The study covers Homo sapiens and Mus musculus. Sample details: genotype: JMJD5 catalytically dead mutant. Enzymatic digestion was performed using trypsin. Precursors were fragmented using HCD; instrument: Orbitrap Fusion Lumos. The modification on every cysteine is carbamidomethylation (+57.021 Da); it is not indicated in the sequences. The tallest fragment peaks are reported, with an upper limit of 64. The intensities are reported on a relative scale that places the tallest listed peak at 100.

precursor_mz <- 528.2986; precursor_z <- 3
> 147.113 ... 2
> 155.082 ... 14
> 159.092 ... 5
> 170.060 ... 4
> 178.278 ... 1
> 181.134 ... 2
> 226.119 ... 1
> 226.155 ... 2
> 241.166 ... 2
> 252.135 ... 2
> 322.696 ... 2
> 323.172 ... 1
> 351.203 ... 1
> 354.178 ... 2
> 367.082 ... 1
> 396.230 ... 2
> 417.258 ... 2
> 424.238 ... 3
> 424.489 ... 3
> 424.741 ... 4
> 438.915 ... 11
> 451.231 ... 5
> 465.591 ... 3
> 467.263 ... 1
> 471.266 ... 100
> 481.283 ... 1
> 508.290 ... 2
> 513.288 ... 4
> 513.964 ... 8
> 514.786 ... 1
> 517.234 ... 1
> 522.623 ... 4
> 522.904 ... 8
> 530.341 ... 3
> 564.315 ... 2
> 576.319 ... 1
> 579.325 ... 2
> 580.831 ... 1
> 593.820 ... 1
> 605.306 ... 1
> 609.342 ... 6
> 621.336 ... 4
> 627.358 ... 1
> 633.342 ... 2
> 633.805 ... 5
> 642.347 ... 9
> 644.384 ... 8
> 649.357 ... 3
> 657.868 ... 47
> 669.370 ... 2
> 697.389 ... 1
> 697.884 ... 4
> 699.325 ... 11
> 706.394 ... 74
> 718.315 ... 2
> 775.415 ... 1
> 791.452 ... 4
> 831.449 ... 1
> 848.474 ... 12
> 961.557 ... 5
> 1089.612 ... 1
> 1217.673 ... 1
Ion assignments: {"147.113": "y1", "417.258": "y4", "530.341": "y5", "644.384": "y6", "322.696": "y6++", "791.452": "y7", "396.230": "y7++", "848.474": "y8", "424.741": "y8++", "961.557": "y9", "481.283": "y9++", "1089.612": "y10", "580.831": "y11++", "1217.673": "y12", "609.342": "y12++", "657.868": "y13++", "438.915": "y13+++", "706.394": "y14++", "471.266": "y14+++", "627.358": "y6-NH3", "831.449": "y8-NH3", "649.357": "y13-NH3++", "697.884": "y14-NH3++", "252.135": "b2-NH3", "605.306": "b6-NH3", "775.415": "b8-NH3", "241.166": "a2", "522.623": "parent-NH3+++", "155.082": "int(PG)", "226.119": "int(PGA)", "323.172": "int(PPGA)", "354.178": "int(PGAQ)", "451.231": "int(PPGAQ)", "467.263": "int(PGAQL)", "564.315": "int(PPGAQL)"}
ID: [+43.0058]-KPPGAQLGFNIRGGK
How sure: 90%
Modified residues: carbamylation on the N-terminus
Formula: C70H115N23O19
Theoretical neutral mass: 1581.8740 Da
Error: +0.0 ppm
Cleavages seen: 12 of 14
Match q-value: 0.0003
Observed mass: 1581.874 Da
Stretches of unproven order: R12-G14